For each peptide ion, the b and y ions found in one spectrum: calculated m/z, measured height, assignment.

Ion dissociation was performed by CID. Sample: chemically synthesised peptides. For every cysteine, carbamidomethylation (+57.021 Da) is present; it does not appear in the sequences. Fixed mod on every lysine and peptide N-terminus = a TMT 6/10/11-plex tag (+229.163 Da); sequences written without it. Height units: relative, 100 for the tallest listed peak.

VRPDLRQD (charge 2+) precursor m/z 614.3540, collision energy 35
349.213;2 b4(2+)
483.806;20 b6(2+)
485.340;5 b2
531.289;88 y4
547.835;28 b7(2+)
582.393;2 b3
697.419;100 b4
743.368;3 y6

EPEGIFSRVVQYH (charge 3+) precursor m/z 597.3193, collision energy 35
319.140;4 y2
359.213;5 b1
447.199;2 y3
456.266;1 b2
518.272;2 y8(2+)
546.267;3 y4
573.311;8 b8(2+)
574.814;6 y9(2+)
585.308;8 b3
622.845;6 b9(2+)
642.330;5 b4
645.336;2 y5
672.380;18 b10(2+)
716.373;5 y12(2+)
736.409;73 b11(2+)
755.414;5 b5
817.941;100 b12(2+)
888.469;2 y7
1035.537;2 y8

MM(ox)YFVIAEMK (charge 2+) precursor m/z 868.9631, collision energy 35
361.211;25 b1
376.276;30 y1
460.278;3 y6(2+)
507.316;63 y2
508.246;16 b2
615.344;10 y8(2+)
636.359;37 y3
671.309;25 b3
707.396;86 y4
818.378;38 b4
820.480;100 y5
917.446;44 b5
919.548;74 y6
1030.530;42 b6
1066.617;40 y7
1101.567;18 b7
1229.680;29 y8
1230.610;52 b8
1361.651;27 b9
1376.716;23 y9